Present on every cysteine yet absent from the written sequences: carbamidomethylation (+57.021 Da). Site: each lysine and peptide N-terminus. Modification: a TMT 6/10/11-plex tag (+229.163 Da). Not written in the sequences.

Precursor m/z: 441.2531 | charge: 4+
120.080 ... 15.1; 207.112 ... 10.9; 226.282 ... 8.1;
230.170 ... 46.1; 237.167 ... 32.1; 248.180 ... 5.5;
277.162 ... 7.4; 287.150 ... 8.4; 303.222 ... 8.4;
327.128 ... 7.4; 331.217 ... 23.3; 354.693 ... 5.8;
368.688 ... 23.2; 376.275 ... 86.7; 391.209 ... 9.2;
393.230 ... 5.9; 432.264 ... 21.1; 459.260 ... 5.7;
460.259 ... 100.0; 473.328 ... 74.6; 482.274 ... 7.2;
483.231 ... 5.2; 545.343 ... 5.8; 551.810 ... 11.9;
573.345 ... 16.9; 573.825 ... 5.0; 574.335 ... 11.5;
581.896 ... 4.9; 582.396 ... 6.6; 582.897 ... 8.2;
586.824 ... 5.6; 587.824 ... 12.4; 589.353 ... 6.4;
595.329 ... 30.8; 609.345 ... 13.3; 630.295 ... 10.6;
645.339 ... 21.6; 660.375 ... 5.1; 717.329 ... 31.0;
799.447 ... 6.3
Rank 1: TEISFRPNDPK (very strong)
Elemental formula: C73[13C]8H130N18[15N]2O23
Calculated mass: 1760.9827 Da
Intensity explained: 75%
Bonds covered: 8 of 10
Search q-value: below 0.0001
Source protein: Sodium/potassium-transporting ATPase subunit beta-1 (ATP1B1, P05026)
Taxon: Homo sapiens
Fragment annotation: 120.080: immonium F, 230.170: tag ion, 237.167: y2^2, 303.222: a1, 327.128: PND internal, 331.217: b1, 376.275: y1, 391.209: SFR internal, 432.264: a2, 460.259: b2, 473.328: y2, 482.274: b6^2, 483.231: RPND internal, 545.343: a3, 551.810: y7^2, 573.345: b3, 587.824: b8^2, 595.329: y8^2, 645.339: b9^2, 660.375: b4, 799.447: y5

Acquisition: The sample is from Homo sapiens. Recorded for this sample: strain: SaOS-2; material: osteosarcoma cells; tmt mix: MST4 overexpression and empty vector control, three replicates each. Proteolytic enzyme: trypsin. Mass spectrometer Orbitrap Fusion, fragmentation HCD.